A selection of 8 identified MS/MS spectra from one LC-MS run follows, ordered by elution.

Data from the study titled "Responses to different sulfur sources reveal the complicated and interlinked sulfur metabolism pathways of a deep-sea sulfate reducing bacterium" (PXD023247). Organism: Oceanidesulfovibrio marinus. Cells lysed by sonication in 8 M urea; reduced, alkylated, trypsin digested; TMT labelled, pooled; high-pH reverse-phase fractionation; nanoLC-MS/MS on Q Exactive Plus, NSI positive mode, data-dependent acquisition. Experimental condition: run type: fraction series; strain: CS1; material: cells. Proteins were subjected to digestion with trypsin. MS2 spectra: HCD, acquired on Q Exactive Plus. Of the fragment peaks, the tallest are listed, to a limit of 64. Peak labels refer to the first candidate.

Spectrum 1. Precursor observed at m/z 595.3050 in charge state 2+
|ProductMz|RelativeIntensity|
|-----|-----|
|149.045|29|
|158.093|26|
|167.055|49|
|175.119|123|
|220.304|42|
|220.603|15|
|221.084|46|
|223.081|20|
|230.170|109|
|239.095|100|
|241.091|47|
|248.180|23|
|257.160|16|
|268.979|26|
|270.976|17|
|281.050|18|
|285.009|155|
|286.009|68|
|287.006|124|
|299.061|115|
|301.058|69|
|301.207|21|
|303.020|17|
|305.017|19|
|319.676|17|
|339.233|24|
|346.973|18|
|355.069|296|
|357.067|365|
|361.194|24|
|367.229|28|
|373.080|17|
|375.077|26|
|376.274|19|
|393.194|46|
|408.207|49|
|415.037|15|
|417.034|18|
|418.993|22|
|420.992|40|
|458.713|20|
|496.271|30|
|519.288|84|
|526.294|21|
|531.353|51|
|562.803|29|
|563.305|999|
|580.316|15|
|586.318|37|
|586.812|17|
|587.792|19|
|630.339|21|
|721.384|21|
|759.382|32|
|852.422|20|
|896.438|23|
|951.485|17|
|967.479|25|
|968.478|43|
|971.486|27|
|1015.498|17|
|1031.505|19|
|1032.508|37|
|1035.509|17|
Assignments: 175.119 -> y1, 367.229 -> b1, 496.271 -> b2, 319.676 -> b4++, 393.194 -> b5++, 458.713 -> b6++, 1015.498 -> b7, 158.093 -> y1-NH3, 257.160 -> y2-NH3, 630.339 -> y6-CH4SO, 759.382 -> y7-CH4SO, 721.384 -> b5-CH4SO, 852.422 -> b6-CH4SO, 951.485 -> b7-CH4SO, 339.233 -> a1, 563.305 -> p-CH4SO++, 230.170 -> intact tag
ID: (tmt)-HEAAM(ox)MVR
Conf.: probable
Not ruled out: (tmt)-HEAAMM(ox)VR, unlikely
Theoretical neutral mass: 1188.5946 Da

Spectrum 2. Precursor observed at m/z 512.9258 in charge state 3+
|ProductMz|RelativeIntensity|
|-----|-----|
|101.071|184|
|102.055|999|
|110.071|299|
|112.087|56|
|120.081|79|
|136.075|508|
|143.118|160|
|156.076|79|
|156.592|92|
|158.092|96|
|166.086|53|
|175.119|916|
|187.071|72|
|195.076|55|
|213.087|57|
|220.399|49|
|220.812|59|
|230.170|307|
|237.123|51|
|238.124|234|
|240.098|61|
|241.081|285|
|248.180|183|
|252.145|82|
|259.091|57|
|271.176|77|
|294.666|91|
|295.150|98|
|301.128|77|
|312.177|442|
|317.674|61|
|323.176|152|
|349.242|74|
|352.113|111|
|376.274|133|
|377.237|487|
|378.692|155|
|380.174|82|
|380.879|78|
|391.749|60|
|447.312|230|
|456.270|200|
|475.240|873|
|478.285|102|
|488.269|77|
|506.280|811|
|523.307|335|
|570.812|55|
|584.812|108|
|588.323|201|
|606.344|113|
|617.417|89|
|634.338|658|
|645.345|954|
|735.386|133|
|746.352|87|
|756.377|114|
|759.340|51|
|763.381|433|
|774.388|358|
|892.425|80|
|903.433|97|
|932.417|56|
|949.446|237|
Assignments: 175.119 -> y1, 312.177 -> y2, 156.592 -> y2++, 475.240 -> y3, 238.124 -> y3++, 588.323 -> y4, 294.666 -> y4++, 645.345 -> y5, 323.176 -> y5++, 774.388 -> y6, 903.433 -> y7, 377.237 -> b1, 506.280 -> b2, 634.338 -> b3, 763.381 -> b4, 892.425 -> b5, 949.446 -> b6, 158.092 -> y1-NH3, 295.150 -> y2-NH3, 756.377 -> y6-H2O, 378.692 -> y6-H2O++, 488.269 -> b2-H2O, 746.352 -> b4-NH3, 932.417 -> b6-NH3, 349.242 -> a1, 478.285 -> a2, 606.344 -> a3, 735.386 -> a4, 187.071 -> EG internal, 241.081 -> EE-H2O internal, 259.091 -> EE internal, 301.128 -> YH internal, 101.071 -> imm Q, 102.055 -> imm E, 110.071 -> imm H, 112.087 -> imm R-NH3, 120.081 -> imm F, 136.075 -> imm Y, 230.170 -> intact tag
ID: (tmt)-FEQEEGLYHR
Conf.: confident
Theoretical neutral mass: 1535.7571 Da

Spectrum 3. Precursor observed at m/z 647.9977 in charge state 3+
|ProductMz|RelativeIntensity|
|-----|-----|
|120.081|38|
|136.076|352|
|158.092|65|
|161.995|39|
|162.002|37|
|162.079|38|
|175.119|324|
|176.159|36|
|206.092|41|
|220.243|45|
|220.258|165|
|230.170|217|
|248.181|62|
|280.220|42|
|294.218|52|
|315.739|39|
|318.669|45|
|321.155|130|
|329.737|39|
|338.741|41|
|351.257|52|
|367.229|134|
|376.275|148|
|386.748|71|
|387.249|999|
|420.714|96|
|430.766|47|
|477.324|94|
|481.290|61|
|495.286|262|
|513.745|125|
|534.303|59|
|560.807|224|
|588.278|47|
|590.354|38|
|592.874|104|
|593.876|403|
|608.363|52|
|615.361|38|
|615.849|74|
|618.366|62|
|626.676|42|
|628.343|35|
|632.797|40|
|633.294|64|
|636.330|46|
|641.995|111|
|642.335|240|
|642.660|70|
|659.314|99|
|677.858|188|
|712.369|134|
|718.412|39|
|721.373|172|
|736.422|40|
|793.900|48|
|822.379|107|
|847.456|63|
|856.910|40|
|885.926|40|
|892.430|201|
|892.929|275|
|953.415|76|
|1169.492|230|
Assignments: 175.119 -> y1, 588.278 -> y4, 659.314 -> y5, 822.379 -> y6, 953.415 -> y7, 1169.492 -> y9, 294.218 -> b1++, 329.737 -> b2++, 387.249 -> b3++, 430.766 -> b4++, 495.286 -> b5++, 560.807 -> b6++, 642.335 -> b7++, 677.858 -> b8++, 721.373 -> b9++, 158.092 -> y1-NH3, 321.155 -> y2-NH3, 712.369 -> b9-H2O++, 793.900 -> b10-H2O++, 641.995 -> p-H2O+++, 136.076 -> imm Y, 230.170 -> intact tag
ID: (tmt)-K(tmt)ADSEMYASYYR
Conf.: confident
Theoretical neutral mass: 1940.9708 Da

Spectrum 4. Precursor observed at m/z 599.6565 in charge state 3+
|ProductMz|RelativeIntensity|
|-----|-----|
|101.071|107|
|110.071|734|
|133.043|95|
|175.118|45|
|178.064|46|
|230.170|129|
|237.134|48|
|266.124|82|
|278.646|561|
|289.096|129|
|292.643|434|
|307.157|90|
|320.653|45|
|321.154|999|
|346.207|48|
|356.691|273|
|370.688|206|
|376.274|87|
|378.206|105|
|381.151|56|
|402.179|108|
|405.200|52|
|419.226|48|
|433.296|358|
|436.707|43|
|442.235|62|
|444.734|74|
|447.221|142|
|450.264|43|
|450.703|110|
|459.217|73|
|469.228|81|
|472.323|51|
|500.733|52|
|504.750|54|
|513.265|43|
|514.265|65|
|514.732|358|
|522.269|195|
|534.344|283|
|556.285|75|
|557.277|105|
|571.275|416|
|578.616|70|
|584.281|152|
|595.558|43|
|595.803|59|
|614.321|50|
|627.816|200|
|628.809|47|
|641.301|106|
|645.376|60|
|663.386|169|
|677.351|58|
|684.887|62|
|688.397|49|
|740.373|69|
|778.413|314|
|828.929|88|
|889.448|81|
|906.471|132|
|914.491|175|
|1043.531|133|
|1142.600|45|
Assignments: 175.118 -> y1, 472.323 -> y4, 688.397 -> y6, 914.491 -> y8, 514.265 -> b2, 378.206 -> b4++, 442.235 -> b5++, 513.265 -> y9-NH3++, 450.264 -> b2-CH4SO, 101.071 -> imm Q, 110.071 -> imm H, 230.170 -> intact tag
ID: (tmt)-M(ox)HLQQPETDAILR
Conf.: probable
Theoretical neutral mass: 1795.9454 Da

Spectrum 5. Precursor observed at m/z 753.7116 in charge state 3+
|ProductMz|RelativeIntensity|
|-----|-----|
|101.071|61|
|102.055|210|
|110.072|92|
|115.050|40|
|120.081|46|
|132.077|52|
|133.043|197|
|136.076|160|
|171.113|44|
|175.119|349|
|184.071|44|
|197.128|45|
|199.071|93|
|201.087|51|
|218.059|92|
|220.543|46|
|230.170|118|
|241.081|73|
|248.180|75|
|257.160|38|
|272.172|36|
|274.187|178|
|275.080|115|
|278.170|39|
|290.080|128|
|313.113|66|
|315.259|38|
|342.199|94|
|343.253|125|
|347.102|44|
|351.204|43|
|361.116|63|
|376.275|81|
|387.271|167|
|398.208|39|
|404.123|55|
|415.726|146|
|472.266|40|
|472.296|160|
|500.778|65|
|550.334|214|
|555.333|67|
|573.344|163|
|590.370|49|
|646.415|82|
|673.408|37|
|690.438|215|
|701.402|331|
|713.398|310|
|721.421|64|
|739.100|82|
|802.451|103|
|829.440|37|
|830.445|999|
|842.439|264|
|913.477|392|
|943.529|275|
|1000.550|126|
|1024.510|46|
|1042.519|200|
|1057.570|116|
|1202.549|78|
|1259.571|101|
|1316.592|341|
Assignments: 175.119 -> y1, 274.187 -> y2, 387.271 -> y3, 550.334 -> y4, 713.398 -> y5, 842.439 -> y6, 913.477 -> y7, 1042.519 -> y8, 1202.549 -> y9, 1259.571 -> y10, 1316.592 -> y11, 343.253 -> b1, 472.296 -> b2, 573.344 -> b3, 701.402 -> b4, 830.445 -> b5, 943.529 -> b6, 1000.550 -> b7, 1057.570 -> b8, 257.160 -> y2-NH3, 1024.510 -> y8-H2O, 555.333 -> b3-H2O, 315.259 -> a1, 673.408 -> a4, 802.451 -> a5, 115.050 -> GG internal, 171.113 -> IG internal, 201.087 -> EA internal, 218.059 -> GC(cam) internal, 275.080 -> GGC(cam) internal, 290.080 -> C(cam)E internal, 347.102 -> GC(cam)E internal, 361.116 -> C(cam)EA internal, 404.123 -> GGC(cam)E internal, 101.071 -> imm Q, 102.055 -> imm E, 133.043 -> imm C(cam), 136.076 -> imm Y, 230.170 -> intact tag
ID: (tmt)-IETQEIGGC(cam)EAEYYIVR
Conf.: confident
Theoretical neutral mass: 2258.1092 Da

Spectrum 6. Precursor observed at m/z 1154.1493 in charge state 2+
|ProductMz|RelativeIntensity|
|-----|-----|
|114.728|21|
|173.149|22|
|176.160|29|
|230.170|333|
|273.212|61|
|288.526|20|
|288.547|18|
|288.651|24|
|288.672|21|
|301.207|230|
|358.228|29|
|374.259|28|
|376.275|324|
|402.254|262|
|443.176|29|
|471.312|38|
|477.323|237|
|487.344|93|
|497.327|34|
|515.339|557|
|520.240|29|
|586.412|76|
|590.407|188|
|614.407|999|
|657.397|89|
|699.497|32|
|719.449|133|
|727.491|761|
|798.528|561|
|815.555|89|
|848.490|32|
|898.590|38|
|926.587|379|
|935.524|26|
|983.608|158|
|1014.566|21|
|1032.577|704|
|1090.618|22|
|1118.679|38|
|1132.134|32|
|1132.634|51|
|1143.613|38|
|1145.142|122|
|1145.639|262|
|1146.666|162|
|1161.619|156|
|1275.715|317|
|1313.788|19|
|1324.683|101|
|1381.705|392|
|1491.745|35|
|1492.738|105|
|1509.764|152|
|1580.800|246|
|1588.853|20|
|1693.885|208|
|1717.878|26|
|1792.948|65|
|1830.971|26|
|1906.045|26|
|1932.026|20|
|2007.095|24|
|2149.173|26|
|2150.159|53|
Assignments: 376.275 -> y1, 477.323 -> y2, 590.407 -> y3, 719.449 -> y4, 848.490 -> y5, 935.524 -> y6, 1032.577 -> y7, 1161.619 -> y8, 1324.683 -> y9, 1381.705 -> y10, 1509.764 -> y11, 1580.800 -> y12, 1693.885 -> y13, 1792.948 -> y14, 1906.045 -> y15, 2007.095 -> y16, 301.207 -> b1, 402.254 -> b2, 515.339 -> b3, 614.407 -> b4, 727.491 -> b5, 798.528 -> b6, 926.587 -> b7, 983.608 -> b8, 1146.666 -> b9, 1275.715 -> b10, 1588.853 -> b13, 1717.878 -> b14, 1830.971 -> b15, 1932.026 -> b16, 1014.566 -> y7-H2O, 1143.613 -> y8-H2O, 1491.745 -> y11-H2O, 1492.738 -> y11-NH3, 497.327 -> b3-H2O, 273.212 -> a1, 374.259 -> a2, 487.344 -> a3, 586.412 -> a4, 699.497 -> a5, 898.590 -> a7, 1118.679 -> a9, 1145.142 -> p-H2O++, 1145.639 -> p-NH3++, 443.176 -> EPSE internal, 230.170 -> intact tag
ID: (tmt)-ATLVLAQGYEPSEELTK(tmt)
Conf.: confident
Theoretical neutral mass: 2306.2775 Da

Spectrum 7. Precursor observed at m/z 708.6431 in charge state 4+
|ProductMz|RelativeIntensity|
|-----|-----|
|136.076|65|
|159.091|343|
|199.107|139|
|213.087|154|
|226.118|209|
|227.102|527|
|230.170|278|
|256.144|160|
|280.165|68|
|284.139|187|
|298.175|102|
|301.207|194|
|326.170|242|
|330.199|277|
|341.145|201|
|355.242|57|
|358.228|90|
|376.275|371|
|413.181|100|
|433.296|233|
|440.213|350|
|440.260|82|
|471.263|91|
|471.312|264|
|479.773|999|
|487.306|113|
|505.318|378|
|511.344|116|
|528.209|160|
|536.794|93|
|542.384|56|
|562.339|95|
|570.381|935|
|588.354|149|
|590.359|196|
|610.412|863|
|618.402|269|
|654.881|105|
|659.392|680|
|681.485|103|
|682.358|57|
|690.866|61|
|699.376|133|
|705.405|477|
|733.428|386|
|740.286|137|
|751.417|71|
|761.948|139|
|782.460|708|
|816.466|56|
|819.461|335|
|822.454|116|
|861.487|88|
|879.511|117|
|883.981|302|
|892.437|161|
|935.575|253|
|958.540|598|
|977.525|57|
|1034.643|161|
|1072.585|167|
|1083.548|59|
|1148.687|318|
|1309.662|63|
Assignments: 376.275 -> y1, 433.296 -> y2, 562.339 -> y3, 659.392 -> y4, 330.199 -> y4++, 822.454 -> y5, 590.359 -> y6++, 654.881 -> y7++, 705.405 -> y8++, 761.948 -> y9++, 819.461 -> y10++, 883.981 -> y11++, 358.228 -> b1, 471.312 -> b2, 570.381 -> b3, 782.460 -> b5, 879.511 -> b6, 1309.662 -> b9, 542.384 -> a3, 199.107 -> PE-CO internal, 213.087 -> PD internal, 227.102 -> PE internal, 256.144 -> PW-CO internal, 284.139 -> PW internal, 413.181 -> PWE internal, 487.306 -> EK(tmt) internal, 528.209 -> DPWE internal, 588.354 -> TEK(tmt) internal, 740.286 -> PDPWED internal, 751.417 -> TEK(tmt)Y internal, 136.076 -> imm Y, 159.091 -> imm W, 230.170 -> intact tag
ID: (tmt)-QLVPDPWEDITEK(tmt)YPEGK(tmt)
Conf.: confident
Theoretical neutral mass: 2830.5361 Da

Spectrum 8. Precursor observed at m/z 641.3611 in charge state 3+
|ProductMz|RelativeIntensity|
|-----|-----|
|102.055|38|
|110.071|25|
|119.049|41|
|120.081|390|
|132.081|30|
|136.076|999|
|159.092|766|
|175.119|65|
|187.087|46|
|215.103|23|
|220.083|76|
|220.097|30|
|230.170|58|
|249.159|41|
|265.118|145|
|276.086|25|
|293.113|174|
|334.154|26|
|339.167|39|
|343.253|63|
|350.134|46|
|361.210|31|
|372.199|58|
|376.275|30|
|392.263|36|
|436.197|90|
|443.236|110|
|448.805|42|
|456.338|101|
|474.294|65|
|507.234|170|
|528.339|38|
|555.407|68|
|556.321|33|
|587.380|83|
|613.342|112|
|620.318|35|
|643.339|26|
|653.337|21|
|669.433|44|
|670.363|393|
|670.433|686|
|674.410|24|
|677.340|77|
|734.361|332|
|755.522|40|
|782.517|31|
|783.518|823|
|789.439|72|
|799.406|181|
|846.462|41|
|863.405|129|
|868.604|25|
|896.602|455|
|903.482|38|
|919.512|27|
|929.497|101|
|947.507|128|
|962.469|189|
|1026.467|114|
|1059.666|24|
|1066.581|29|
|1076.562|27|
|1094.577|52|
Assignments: 175.119 -> y1, 436.197 -> y3, 507.234 -> y4, 620.318 -> y5, 677.340 -> y6, 734.361 -> y7, 863.405 -> y8, 1026.467 -> y9, 343.253 -> b1, 456.338 -> b2, 555.407 -> b3, 670.433 -> b4, 783.518 -> b5, 896.602 -> b6, 1059.666 -> b7, 372.199 -> y3-CH4SO, 443.236 -> y4-CH4SO, 556.321 -> y5-CH4SO, 613.342 -> y6-CH4SO, 670.363 -> y7-CH4SO, 799.406 -> y8-CH4SO, 962.469 -> y9-CH4SO, 755.522 -> a5, 868.604 -> a6, 215.103 -> VD internal, 265.118 -> YE-CO internal, 293.113 -> YE internal, 350.134 -> YEG internal, 102.055 -> imm E, 136.076 -> imm Y, 230.170 -> intact tag
ID: (tmt)-LIVDLIYEGGLANM(ox)R
Conf.: confident
Theoretical neutral mass: 1921.0546 Da